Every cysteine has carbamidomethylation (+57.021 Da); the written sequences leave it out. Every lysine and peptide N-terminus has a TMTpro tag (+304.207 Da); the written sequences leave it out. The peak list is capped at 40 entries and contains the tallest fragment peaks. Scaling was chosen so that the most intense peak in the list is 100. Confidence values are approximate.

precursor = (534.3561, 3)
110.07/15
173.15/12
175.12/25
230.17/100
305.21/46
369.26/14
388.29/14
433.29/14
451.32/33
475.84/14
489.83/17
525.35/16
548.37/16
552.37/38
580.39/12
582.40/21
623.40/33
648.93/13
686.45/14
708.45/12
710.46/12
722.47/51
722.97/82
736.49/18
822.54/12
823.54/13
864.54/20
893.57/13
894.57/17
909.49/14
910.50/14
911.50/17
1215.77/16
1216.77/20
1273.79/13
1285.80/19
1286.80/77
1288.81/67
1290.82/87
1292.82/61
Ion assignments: y4 722.47, cleaved tag 305.21, y2 552.37, y3 623.40, y1 451.32, b4²⁺ 489.83, b5²⁺ 525.35
ID: AAKVATK 95%
Modifications: only the fixed ones
Elemental formula: C54[13C]21H132N12[15N]6O18
Error: -1.8 ppm
Intensity explained: 21%
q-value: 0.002
Protein: PHD finger protein 3 (PHF3, Q92576)
Position in protein: 955-961
Measured neutral mass: 1600.046 Da

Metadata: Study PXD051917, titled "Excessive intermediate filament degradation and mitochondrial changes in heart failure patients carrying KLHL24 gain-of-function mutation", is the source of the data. Source organism: Homo sapiens. Digestion: trypsin. Acquisition details: instrument Orbitrap Exploris 480, fragmentation HCD.